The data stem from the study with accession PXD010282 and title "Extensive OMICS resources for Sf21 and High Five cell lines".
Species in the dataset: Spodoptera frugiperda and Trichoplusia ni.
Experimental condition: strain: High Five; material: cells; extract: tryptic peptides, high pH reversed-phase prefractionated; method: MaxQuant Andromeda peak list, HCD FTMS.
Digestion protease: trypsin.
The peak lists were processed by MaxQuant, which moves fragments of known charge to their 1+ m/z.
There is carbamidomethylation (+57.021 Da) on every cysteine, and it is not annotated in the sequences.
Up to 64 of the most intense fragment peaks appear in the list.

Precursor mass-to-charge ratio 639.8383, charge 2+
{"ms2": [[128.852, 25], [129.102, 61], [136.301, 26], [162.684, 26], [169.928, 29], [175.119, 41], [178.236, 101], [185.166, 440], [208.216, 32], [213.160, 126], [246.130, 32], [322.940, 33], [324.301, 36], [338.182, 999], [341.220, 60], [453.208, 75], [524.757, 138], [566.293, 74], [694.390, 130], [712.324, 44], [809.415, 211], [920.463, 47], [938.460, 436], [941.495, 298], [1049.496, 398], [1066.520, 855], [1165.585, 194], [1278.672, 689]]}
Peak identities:
mz,ion
175.119,y1
338.182,y2
453.208,y3
566.293,y4
694.390,y5
809.415,y6
938.460,y7
1066.520,y8
1165.585,y9
213.160,b2
341.220,b3
941.495,b8
1049.496,y8-17
524.757,y8-18^2
185.166,a2
1278.672,prec
Candidate peptides:
* IVQEDKIDYR: almost certain
Molecular formula: C56H91N15O19 | Calculated monoisotopic mass: 1277.6616 Da | Mass error: +0.4 ppm | Share of listed intensity explained: 91% | Bond coverage: 9 of 9 | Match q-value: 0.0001 | Stretches of unproven order: none